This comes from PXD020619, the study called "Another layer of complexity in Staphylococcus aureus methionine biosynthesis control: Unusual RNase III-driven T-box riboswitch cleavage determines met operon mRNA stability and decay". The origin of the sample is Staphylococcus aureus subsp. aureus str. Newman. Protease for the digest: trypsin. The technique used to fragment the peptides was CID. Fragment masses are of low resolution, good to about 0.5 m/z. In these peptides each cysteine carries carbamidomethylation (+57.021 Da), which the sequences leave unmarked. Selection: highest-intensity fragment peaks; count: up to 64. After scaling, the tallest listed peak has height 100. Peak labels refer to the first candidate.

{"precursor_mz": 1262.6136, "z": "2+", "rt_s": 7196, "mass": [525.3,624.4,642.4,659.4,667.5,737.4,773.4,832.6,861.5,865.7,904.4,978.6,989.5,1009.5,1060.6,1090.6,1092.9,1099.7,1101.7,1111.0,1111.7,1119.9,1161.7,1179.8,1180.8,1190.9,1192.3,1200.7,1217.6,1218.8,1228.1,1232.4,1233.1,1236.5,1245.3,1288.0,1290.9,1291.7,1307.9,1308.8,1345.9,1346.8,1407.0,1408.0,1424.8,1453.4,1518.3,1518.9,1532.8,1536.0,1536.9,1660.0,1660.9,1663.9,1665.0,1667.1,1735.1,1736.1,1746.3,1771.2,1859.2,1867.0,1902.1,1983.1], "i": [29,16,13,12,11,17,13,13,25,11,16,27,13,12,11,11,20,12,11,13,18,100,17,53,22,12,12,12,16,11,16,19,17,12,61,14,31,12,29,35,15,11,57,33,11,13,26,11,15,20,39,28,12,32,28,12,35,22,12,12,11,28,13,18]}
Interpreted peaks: 525.3 [y4]; 624.4 [y5 +V]; 737.4 [y6 +L]; 865.7 [y7 +Q]; 978.6 [y8 +I]; 1092.9 [y9 +N]; 1179.8 [y10 +S]; 1307.9 [y11 +Q]; 1407.0 [y12 +V]; 1536.0 [y13 +E]; 1663.9 [y14 +Q]; 832.6 [y14²⁺]; 1735.1 [y15 +A]; 1119.9 [y19²⁺]; 659.4 [b6]; 861.5 [b8 +MA]; 989.5 [b9 +Q]; 1217.6 [b11 +EV]; 1345.9 [b12 +Q]; 1660.0 [b15 +SNI]; 1290.9 [y11-NH3]; 642.4 [b6-NH3]; 773.4 [b7-NH3]; 1101.7 [b10-NH3]; 1200.7 [b11-NH3]; 1983.1 [b18-NH3]; 1090.6 [a10]; 1518.9 [y13-NH3 or a14]; 1180.8 [y10 M+1]; 1218.8 [b11 M+1]; 1291.7 [y11-NH3 M+1]; 1346.8 [b12 M+1]; 1408.0 [y12 M+1]; 1660.9 [b15 M+1]; 1665.0 [y14 M+1]; 1736.1 [y15 M+1]
Sequences that fit: {"GDNPQFMAQEVQSNIQLVNTYK": "99%"}
Precursor mass error: +2.5 ppm
Intensity explained: 63%
Backbone bonds with an ion: 14 of 21
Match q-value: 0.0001
Protein match: Capsular polysaccharide type 5 biosynthesis protein cap5A (cap5A, P95695)
Position in protein: 57-78
Organism: Staphylococcus aureus
Stretches of unproven order: G1-N3, P4-F6, N19-K22